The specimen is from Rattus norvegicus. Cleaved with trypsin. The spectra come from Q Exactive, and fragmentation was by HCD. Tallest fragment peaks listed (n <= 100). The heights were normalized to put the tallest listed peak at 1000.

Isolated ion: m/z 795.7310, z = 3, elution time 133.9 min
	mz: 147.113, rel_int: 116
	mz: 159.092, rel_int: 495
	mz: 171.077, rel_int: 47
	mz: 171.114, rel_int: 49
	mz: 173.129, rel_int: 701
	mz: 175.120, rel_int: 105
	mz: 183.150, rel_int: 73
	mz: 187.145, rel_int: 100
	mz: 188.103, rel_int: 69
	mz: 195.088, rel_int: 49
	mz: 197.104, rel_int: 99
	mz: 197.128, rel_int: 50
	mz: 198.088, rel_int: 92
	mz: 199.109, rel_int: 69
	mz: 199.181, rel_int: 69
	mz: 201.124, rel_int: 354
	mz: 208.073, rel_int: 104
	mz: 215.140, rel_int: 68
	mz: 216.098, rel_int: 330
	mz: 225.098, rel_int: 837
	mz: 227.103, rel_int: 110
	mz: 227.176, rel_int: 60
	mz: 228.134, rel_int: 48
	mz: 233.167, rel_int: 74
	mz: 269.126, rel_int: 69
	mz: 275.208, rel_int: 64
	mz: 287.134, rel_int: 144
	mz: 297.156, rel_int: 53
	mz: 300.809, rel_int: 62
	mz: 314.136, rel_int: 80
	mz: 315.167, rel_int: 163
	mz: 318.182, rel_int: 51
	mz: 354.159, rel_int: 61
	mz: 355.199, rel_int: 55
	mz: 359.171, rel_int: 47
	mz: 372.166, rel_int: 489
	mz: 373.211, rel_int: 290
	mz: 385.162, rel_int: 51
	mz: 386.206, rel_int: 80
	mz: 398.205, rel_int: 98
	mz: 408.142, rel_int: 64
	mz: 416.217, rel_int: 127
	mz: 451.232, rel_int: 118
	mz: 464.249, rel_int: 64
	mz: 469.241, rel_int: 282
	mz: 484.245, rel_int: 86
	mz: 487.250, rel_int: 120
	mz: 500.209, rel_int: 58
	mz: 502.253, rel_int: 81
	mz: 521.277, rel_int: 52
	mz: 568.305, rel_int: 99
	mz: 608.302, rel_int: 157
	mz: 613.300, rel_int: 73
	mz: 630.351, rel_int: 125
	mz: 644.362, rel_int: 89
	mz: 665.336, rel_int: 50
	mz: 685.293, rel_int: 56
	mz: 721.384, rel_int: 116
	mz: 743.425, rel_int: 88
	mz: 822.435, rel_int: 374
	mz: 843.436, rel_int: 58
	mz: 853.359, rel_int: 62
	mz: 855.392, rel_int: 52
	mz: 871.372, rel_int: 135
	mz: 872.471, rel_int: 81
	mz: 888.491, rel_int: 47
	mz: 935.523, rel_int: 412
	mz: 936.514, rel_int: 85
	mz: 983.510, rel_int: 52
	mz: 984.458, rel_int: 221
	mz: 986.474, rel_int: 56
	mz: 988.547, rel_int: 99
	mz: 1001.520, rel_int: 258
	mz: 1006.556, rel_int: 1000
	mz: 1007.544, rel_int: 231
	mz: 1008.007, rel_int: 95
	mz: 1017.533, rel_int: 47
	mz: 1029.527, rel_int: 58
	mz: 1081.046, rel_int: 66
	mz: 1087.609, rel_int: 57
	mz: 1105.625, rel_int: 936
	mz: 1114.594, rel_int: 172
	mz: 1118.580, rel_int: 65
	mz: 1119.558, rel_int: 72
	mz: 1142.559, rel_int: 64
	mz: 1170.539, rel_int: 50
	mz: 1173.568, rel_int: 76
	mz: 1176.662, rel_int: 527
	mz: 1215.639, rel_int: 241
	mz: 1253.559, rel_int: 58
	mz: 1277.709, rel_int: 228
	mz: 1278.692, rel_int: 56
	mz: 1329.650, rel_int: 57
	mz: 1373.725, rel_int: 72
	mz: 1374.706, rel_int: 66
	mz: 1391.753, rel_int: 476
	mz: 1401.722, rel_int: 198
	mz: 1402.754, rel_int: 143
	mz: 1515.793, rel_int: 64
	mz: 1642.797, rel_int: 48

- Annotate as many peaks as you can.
  y1 +K 147.113
y3 +PE 373.211
y4 +E 502.253
y5 +K 630.351
y6 +L 743.425
y7 +E 872.471
y8 +E 1001.520
y9 +I 1114.594
y10 +T 1215.639
y11 +W 1401.722
y17++ 1081.046
b2 +SH 225.098
b3 +F 372.166
b6 +PES 685.293
b7 +W 871.372
b8 +L 984.458
b9 +W 1170.539
y3-H2O 355.199
y4-H2O 484.245
y8-H2O 983.510
b3-H2O 354.159
b7-H2O 853.359
b10-H2O 1253.559
a2 197.104
internal PES 314.136
internal PESWL 613.300
imm. W 159.092

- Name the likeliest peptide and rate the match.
  - SHFPESWLWTIEELKEPEK (confidence 0.99)

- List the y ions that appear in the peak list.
  y1, y3, y4, y5, y6, y7, y8, y9, y10, y11 and y17.